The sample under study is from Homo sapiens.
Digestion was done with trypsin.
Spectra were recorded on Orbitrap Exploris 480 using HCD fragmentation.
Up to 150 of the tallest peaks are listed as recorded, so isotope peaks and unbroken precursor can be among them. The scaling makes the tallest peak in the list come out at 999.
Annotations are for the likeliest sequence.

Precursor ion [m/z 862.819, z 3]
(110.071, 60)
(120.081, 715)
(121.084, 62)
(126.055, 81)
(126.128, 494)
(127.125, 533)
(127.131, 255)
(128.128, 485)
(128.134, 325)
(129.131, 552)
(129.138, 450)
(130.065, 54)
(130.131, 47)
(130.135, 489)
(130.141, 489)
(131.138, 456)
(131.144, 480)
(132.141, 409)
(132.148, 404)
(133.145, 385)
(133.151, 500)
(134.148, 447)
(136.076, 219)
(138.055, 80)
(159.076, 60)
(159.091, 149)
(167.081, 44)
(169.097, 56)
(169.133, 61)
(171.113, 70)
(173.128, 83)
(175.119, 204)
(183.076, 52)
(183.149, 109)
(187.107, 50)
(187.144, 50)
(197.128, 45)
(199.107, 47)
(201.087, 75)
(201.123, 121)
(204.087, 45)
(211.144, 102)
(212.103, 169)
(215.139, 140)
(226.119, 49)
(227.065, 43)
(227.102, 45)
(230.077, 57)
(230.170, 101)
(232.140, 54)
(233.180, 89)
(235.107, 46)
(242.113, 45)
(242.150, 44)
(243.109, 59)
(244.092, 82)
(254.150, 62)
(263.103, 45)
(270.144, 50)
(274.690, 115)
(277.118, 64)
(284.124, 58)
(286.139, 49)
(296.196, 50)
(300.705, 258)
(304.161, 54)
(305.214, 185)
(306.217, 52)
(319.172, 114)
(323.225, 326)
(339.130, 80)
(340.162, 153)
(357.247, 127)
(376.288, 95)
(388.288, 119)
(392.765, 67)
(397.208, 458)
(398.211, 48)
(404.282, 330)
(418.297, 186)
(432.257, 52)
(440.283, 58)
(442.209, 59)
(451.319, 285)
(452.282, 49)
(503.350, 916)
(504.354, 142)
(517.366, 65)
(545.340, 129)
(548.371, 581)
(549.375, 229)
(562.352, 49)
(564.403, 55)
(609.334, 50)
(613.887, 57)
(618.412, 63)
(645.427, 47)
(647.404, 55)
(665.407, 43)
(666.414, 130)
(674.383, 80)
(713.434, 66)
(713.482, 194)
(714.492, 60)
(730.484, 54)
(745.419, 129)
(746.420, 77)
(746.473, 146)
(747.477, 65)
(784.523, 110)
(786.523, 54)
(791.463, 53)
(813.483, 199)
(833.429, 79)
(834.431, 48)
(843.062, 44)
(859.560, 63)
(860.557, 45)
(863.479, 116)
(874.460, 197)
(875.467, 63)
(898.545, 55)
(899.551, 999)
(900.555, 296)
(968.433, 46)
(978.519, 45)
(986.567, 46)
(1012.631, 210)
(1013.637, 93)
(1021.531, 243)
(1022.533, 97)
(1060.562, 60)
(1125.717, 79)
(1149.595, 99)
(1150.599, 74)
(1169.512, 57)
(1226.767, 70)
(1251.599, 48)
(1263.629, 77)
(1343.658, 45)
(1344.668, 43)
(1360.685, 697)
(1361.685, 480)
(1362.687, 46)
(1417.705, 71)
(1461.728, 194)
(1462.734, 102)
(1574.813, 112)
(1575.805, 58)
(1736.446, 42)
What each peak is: [(175.119, "y1"), (232.140, "y2"), (319.172, "y3"), (432.257, "y4"), (545.340, "y5"), (674.383, "y6"), (745.419, "y7"), (874.460, "y8"), (1021.531, "y9"), (1149.595, "y10"), (1263.629, "y11"), (1360.685, "y12"), (1461.728, "y13"), (1574.813, "y14"), (404.282, "b1"), (503.350, "b2"), (713.482, "b4"), (784.523, "b5"), (899.551, "b6"), (1012.631, "b7"), (1125.717, "b8"), (1226.767, "b9"), (1343.658, "y12-17"), (376.288, "a1"), (169.133, "internal VP-28"), (171.113, "internal TP-28"), (173.128, "internal LS-28"), (183.076, "internal EA-18"), (183.149, "internal PL-28"), (187.144, "internal IT-28"), (197.128, "internal VP"), (199.107, "internal TP"), (201.087, "internal EA"), (201.123, "internal LS"), (211.144, "internal PL"), (212.103, "internal PN"), (215.139, "internal IT"), (243.109, "internal NQ"), (277.118, "internal FE"), (340.162, "internal PNQ"), (397.208, "internal PLAD"), (120.081, "imm(F)"), (305.214, "tag ion"), (126.128, "reporter"), (127.125, "reporter"), (127.131, "reporter"), (128.128, "reporter"), (128.134, "reporter"), (129.131, "reporter"), (129.138, "reporter"), (130.131, "reporter"), (130.135, "reporter"), (130.141, "reporter"), (131.138, "reporter"), (131.144, "reporter"), (132.141, "reporter"), (132.148, "reporter"), (133.145, "reporter"), (133.151, "reporter"), (134.148, "reporter"), (121.084, "imm(F) M+1"), (306.217, "tag ion M+1"), (398.211, "internal PLAD M+1"), (504.354, "b2 M+1"), (714.492, "b4 M+1"), (746.420, "y7 M+1"), (875.467, "y8 M+1"), (900.555, "b6 M+1"), (1013.637, "b7 M+1"), (1022.533, "y9 M+1"), (1150.599, "y10 M+1"), (1344.668, "y12-17 M+1"), (1361.685, "y12 M+1"), (1362.687, "y12 M+2"), (1462.734, "y13 M+1"), (1575.805, "y14 M+1")]
Possible identities:
* (tmtpro)-VVPLADIITPNQFEAELLSGR (prob. 99%)
Mods: a TMTpro tag on the N-terminus; Molecular formula: C111[13C]7H193N27[15N]2O35; Explained intensity: 72%; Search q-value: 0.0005